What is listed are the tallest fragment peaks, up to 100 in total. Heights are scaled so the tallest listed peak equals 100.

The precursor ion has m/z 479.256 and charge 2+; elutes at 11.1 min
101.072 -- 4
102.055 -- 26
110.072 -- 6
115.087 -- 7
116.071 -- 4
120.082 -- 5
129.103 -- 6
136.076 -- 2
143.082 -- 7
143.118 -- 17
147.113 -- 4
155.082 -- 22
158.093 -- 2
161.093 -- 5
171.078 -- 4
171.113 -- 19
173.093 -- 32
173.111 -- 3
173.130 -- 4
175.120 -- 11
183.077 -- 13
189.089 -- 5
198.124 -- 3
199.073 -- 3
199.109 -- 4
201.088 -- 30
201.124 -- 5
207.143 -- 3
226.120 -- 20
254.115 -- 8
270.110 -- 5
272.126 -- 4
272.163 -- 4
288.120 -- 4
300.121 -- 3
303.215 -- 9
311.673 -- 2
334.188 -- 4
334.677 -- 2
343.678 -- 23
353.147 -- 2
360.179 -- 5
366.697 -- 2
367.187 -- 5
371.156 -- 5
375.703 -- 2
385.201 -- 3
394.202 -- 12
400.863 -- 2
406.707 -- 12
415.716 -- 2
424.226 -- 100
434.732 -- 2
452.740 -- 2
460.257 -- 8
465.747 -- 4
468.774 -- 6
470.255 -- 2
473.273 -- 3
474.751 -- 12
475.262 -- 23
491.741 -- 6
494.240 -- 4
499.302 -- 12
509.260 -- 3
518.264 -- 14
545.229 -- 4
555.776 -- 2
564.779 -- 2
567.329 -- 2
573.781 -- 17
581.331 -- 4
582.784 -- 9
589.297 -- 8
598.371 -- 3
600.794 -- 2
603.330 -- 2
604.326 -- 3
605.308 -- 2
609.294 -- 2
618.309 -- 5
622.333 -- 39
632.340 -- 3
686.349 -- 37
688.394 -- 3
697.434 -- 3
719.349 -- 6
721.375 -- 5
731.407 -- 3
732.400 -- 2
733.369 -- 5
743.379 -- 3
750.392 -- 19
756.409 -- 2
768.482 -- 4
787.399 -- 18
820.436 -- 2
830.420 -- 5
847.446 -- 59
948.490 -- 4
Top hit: AVTPEGVER (firm, 98%)
Explained intensity: 22% | Backbone bonds with an ion: 5 of 8 | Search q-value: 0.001 | Protein: Transcriptional regulator, Crp/Fnr family (DVU_3111, Q726J6) | Location: 33-41 | Taxon: Nitratidesulfovibrio vulgaris | Observed mass: 956.497 Da | Order taken from the database: A1-V2, G6-E8
Fragment assignments: 102.055 is imm. E; 143.118 is a2; 158.093 is y1-NH3; 171.113 is b2; 175.120 is y1; 272.163 is b3; 334.677 is y6-H2O²⁺; 343.678 is y6²⁺; 385.201 is y7-H2O²⁺; 394.202 is y7²⁺; 434.732 is y8-H2O²⁺; 460.257 is y4; 470.255 is precursor-H2O²⁺; 589.297 is y5; 686.349 is y6; 787.399 is y7
Probably co-isolated: EAAESTPQFGDRK [z=3] - 147.113 is y1; 201.088 is b2; 272.126 is b3; 303.215 is y2; 475.262 is y4; 622.333 is y5; 750.392 is y6; 847.446 is y7; 948.490 is y8

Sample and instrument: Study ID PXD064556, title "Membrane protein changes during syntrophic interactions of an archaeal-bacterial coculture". Species in the dataset: Nitratidesulfovibrio vulgaris str. Hildenborough and Methanococcus maripaludis S2. Digestion protease: trypsin. Acquisition: HCD on Orbitrap Exploris 480.